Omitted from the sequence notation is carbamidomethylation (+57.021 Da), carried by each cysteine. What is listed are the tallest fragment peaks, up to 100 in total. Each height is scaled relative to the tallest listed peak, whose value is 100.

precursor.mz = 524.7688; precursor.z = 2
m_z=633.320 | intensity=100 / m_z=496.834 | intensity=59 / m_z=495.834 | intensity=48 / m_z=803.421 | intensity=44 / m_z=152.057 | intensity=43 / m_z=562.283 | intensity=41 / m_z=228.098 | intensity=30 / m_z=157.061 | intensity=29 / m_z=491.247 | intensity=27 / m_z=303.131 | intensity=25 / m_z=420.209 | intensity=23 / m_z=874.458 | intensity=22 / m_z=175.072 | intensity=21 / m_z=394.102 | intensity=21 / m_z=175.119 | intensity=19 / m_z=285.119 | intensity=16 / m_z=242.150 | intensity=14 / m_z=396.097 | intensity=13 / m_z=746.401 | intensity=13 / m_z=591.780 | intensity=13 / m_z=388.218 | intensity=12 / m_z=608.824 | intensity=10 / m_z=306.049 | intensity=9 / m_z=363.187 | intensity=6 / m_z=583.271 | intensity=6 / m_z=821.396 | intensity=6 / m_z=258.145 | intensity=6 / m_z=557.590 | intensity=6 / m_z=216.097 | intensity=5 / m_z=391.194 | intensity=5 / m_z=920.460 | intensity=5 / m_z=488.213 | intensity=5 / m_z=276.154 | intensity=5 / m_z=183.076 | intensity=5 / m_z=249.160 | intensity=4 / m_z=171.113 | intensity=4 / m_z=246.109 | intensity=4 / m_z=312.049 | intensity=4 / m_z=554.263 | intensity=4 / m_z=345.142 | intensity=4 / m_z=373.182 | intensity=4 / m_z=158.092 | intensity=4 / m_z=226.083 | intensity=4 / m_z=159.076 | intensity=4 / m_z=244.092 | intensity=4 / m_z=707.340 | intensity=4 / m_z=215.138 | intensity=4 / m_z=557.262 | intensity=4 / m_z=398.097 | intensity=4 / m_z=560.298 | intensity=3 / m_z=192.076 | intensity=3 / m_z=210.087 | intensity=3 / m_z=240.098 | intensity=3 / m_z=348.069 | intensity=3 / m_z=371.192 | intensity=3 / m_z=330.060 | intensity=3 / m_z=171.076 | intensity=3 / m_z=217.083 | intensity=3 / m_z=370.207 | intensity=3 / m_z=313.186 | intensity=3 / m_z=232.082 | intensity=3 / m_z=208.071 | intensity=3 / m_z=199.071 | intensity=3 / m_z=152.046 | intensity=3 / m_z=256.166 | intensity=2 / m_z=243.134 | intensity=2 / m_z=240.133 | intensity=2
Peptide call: SSAGIAAAGSEK
Est. probability: 99%
PTMs: none | Matched intensity: 55% | Bonds covered: 9 of 11 | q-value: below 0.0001 | From protein: Acetylornithine aminotransferase (argD, Q5LUU0) | Position in protein: 133-144 | Protein's organism: Ruegeria pomeroyi | Neutral mass: 1047.523 Da | Order taken from the database: E11-K12
What each peak is: b2-H2O (157.061), int. SA (159.076), int. GI (171.113), b2 (175.072), int. SE-H2O (199.071), int. SAG (216.097), int. SE (217.083), b3-H2O (228.098), int. AGI (242.150), b3 (246.109), int. IAA (256.166), y2-H2O (258.145), y2 (276.154), b4-H2O (285.119), b4 (303.131), int. AGIA (313.186), int. AGSE (345.142), y3 (363.187), y4 (420.209), y5 (491.247), y6 (562.283), y7 (633.320), y8 (746.401), y9 (803.421), y10 (874.458)

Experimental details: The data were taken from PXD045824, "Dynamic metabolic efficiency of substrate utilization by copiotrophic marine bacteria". Species in the dataset: Alteromonas macleodii and Ruegeria pomeroyi DSS-3. The peptides come from proteins digested with trypsin. Instrument used: Orbitrap Fusion.